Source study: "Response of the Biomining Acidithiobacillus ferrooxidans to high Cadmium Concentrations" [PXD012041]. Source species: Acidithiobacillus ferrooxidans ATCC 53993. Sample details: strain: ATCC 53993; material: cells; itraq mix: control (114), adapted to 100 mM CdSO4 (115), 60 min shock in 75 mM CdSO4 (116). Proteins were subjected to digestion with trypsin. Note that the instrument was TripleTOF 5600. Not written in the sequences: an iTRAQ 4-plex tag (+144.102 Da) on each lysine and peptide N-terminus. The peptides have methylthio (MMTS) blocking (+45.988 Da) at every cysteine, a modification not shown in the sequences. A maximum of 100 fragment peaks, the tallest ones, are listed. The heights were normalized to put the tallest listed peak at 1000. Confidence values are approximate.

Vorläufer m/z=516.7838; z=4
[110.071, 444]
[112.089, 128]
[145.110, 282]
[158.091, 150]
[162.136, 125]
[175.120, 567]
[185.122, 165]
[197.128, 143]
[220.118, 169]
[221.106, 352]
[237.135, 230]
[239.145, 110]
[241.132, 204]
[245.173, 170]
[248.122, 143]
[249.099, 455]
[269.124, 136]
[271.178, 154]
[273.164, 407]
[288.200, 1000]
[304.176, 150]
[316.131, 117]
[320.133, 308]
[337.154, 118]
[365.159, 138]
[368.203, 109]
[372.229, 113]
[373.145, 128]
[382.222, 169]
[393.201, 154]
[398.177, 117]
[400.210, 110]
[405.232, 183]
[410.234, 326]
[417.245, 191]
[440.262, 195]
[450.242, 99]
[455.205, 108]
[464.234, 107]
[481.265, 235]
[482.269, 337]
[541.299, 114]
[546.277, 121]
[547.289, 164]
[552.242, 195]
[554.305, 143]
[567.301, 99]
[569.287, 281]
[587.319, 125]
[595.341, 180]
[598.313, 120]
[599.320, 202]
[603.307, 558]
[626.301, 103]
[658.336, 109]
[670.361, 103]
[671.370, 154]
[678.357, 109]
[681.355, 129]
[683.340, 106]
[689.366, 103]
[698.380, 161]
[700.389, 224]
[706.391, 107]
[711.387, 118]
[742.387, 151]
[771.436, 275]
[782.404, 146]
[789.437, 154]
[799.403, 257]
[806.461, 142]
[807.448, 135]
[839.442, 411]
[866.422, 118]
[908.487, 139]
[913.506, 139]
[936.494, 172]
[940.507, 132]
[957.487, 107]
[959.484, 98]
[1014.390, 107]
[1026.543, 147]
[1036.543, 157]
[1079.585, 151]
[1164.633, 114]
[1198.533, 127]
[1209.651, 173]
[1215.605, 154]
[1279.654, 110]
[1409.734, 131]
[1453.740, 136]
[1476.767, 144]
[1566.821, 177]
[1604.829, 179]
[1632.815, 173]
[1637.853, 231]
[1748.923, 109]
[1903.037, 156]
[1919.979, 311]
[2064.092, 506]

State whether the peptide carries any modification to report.
Nope.

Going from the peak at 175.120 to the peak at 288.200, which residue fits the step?
The distance between the peaks is 113.080, which fits the residue mass of leucine or isoleucine (L/I), 113.084.

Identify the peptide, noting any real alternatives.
{"QHALVREETPRGEEIR": "99%"}

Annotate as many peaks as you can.
110.071: imm(H), 145.110: intact tag, 158.091: y_1-NH3, 175.120: y_1, 241.132: b_3 2+, 245.173: a_1, 271.178: y_2-NH3, 273.164: b_1, 288.200: y_2, 393.201: b_2-NH3, 410.234: b_2, 417.245: y_3, 464.234: b_3-NH3, 481.265: b_3, 554.305: b_8 2+, 603.307: y_5, 742.387: y_6-NH3, 839.442: y_7-NH3, 936.494: b_15-H2O 2+, 1215.605: y_10, 1453.740: y_12-NH3, 1566.821: y_13-NH3, 1637.853: y_14-NH3

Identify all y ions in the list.
y1, y2, y3, y5 and y10.

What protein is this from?
CBS domain-containing protein (DN052_15490, A0A2W1KKT3), residues 146 to 161.